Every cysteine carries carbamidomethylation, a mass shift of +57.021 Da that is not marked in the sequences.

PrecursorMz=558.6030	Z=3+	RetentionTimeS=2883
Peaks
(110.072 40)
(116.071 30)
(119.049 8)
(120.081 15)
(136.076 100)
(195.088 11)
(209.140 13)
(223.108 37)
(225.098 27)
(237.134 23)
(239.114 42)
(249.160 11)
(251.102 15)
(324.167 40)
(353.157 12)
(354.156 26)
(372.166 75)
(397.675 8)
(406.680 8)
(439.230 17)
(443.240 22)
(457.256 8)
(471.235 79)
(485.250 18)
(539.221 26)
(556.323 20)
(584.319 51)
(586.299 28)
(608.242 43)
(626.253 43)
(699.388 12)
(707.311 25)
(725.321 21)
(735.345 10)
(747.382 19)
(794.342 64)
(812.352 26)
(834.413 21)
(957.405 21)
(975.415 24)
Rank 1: THNGESVSYLFSHVP (99%)
PTMs: none; Formula: C75H108N20O24; Calculated mass: 1672.7845 Da; Matched intensity: 84%; Stretches of unproven order: T1-H2, G4-E5, S12-V14
Peak identities:
116.071	y1
439.230	y4
586.299	y5
699.388	y6
239.114	b2
353.157	b3
539.221	b5
626.253	b6
725.321	b7
812.352	b8
406.680	b8^2
975.415	b9
608.242	b6-H2O
707.311	b7-H2O
354.156	b7-H2O^2
794.342	b8-H2O
397.675	b8-H2O^2
957.405	b9-H2O
209.140	internal-HV-CO
223.108	internal-SY-CO
225.098	internal-SH
237.134	internal-HV
251.102	internal-SY
324.167	internal-SHV
372.166	internal-FSH
471.235	internal-FSHV
485.250	internal-LFSH
110.072	immonium H
120.081	immonium F
136.076	immonium Y

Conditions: The sample analysed here came from Homo sapiens. Fragmentation technique: HCD.